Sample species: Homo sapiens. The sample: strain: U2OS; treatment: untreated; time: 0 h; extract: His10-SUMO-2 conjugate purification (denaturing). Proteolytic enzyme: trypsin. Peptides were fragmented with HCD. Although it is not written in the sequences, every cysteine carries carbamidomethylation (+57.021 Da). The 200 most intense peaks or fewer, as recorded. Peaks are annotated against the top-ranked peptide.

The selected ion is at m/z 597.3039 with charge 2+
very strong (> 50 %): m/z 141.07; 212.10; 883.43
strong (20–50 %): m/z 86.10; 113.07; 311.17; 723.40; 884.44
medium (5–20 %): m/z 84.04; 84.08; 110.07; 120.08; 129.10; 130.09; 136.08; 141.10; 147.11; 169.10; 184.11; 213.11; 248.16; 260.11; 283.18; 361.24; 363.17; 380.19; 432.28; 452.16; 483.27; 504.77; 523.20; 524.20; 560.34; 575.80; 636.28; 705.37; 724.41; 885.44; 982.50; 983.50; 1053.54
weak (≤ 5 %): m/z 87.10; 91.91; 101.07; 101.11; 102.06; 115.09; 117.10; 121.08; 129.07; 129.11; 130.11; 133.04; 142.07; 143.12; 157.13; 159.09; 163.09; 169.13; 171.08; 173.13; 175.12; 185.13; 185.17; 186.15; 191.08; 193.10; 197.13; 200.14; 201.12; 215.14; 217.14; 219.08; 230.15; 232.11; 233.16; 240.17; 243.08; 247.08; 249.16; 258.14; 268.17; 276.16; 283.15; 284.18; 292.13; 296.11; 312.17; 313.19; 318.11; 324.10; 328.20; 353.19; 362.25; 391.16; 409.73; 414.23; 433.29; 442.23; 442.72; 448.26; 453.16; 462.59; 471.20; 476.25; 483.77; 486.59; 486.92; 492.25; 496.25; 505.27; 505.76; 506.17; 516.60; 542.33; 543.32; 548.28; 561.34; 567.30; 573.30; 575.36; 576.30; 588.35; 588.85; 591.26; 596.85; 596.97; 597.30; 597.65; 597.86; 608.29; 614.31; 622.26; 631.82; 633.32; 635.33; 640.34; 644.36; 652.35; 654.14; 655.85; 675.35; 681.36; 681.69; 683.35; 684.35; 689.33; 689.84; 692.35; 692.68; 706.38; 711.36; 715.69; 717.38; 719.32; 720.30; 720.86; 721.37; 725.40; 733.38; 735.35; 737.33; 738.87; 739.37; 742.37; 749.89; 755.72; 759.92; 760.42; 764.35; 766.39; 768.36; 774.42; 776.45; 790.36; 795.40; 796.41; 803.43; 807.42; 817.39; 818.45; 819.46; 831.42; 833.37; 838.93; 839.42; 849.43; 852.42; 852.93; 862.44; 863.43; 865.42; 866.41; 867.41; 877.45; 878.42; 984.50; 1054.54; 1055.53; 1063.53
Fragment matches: 147.11 y1 +K, 248.16 y2 +T, 361.24 y3 +I, 432.28 y4 +A, 560.34 y5 +Q, 723.40 y6 +Y, 883.43 y7 +C, 982.50 y8 +V, 1053.54 y9 +A, 141.07 b1 +[+43.0058]-P, 212.10 b2 +A, 311.17 b3 +V, 471.20 b4 +C, 833.37 b7 +YQA, 129.10 y1-H2O, 130.09 y1-NH3, 230.15 y2-H2O, 542.33 y5-H2O, 865.42 y7-H2O, 866.41 y7-NH3, 113.07 a1, 184.11 a2, 283.18 a3, 597.30 prec 2+, 157.13 internal AI-CO, 185.13 internal AI, 197.13 internal IT-H2O, 215.14 internal IT, 232.11 internal VC-CO, 260.11 internal VC, 292.13 internal YQ, 296.11 internal CY-CO, 313.19 internal QAI, 324.10 internal CY, 363.17 internal YQA, 414.23 internal QAIT, 452.16 internal CYQ, 476.25 internal YQAI, 523.20 internal CYQA, 84.04 Q-NH3 immonium, 84.08 K-NH3 immonium, 86.10 L/I immonium, 101.07 Q immonium, 101.11 K immonium, 133.04 C(cam) immonium, 136.08 Y immonium, 87.10 L/I immonium isotope, 130.11 y1-H2O isotope, 142.07 b1 isotope, 213.11 b2 isotope, 249.16 y2 isotope, 284.18 a3 isotope, 312.17 b3 isotope, 362.25 y3 isotope, 433.29 y4 isotope, 453.16 internal CYQ isotope, 524.20 internal CYQA isotope, 561.34 y5 isotope, 724.41 y6 isotope, 867.41 y7-NH3 isotope, 884.44 y7 isotope, 885.44 y7 2nd isotope, 983.50 y8 isotope, 984.50 y8 2nd isotope, 1054.54 y9 isotope
Proposed peptide: [+43.0058]-PAVCYQAITK
Confidence in the match: 0.99
Theoretical neutral mass: 1192.5910 Da
Error: +1.8 ppm
Share of listed intensity explained: 72%
Species: Homo sapiens
Precursor neutral mass: 1192.593 Da
Stretches of unproven order: none